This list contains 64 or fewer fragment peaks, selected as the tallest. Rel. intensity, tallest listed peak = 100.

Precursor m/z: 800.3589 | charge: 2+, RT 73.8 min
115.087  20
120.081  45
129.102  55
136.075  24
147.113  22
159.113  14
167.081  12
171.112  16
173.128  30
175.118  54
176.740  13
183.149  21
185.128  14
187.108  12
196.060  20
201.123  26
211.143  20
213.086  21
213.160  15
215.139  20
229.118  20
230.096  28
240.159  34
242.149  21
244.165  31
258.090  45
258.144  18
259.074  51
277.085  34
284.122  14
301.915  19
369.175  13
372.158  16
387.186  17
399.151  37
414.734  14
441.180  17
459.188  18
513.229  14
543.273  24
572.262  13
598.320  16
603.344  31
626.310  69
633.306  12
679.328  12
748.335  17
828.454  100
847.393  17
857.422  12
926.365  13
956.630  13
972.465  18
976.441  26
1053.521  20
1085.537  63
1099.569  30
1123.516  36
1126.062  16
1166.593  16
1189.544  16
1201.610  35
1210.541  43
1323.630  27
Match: EM(ox)LSFEVDEVEEK
P(correct): 0.99
Monoisotopic mass: 1598.7022 Da; Precursor error: +0.7 ppm; Matched intensity: 29%; Bond coverage: 8 of 12; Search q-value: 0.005; Species: Stylophora pistillata; Measured neutral mass: 1598.703 Da; Order not shown by the fragments: E1-M2, E9-E12
Peak labels: 129.102 is y1-H2O+, 259.074 is b2-H2O+, 120.081 is imm. F, 1210.541 is y10+, 1123.516 is y9+, 277.085 is b2+, 1323.630 is y11+, 976.441 is y8+, 147.113 is y1+, 213.086 is b2-CH4SO+, 258.144 is y2-H2O+, 459.188 is b4-H2O+, 847.393 is y7+, 748.335 is y6+, 387.186 is y3-H2O+, 372.158 is b3-H2O+, 633.306 is y5+

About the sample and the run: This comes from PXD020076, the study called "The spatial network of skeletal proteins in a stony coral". Biological source: Stylophora pistillata. Digestion: trypsin. Source instrument: Q Exactive HF.